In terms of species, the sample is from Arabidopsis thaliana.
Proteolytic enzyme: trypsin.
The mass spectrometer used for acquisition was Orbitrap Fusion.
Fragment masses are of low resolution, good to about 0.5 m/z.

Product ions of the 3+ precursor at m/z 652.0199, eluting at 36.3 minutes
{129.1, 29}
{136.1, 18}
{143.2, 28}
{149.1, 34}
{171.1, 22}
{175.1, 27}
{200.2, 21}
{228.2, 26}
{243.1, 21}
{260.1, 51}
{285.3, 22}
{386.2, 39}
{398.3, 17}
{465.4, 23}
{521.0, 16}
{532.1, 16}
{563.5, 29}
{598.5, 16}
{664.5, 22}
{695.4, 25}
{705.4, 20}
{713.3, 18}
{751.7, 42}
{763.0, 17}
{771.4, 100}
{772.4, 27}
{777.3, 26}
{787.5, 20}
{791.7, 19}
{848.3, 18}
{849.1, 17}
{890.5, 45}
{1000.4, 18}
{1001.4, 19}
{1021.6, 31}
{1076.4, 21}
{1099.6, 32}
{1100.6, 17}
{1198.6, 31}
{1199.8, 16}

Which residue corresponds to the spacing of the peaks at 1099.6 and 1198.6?
Gap: 99.0 | Match: valine (V) | Residue mass: 99.1

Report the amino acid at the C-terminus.
K = lysine.

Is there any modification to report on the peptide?
No.

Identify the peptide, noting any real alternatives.
MQLGVQVVVNDPRELEK - very high

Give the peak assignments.
129.1 [y1-H2O], 243.1 [b2-NH3], 260.1 [b2], 386.2 [y6++], 713.3 [y12++], 763.0 [y13++], 771.4 [y6], 772.4 [y6 13C], 791.7 [y14++], 848.3 [y15++], 1000.4 [y8], 1099.6 [y9], 1100.6 [y9 13C], 1198.6 [y10], 1199.8 [y10 13C]

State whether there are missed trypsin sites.
Cleavage was missed after R13, for a total of 1.

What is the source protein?
T-complex protein 1 subunit alpha (CCT1, P28769), residues 249 to 265 (not unique: other genes encoding it, 1).

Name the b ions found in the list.
b2.

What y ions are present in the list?
y6, y8, y9, y10, y12, y13, y14 and y15.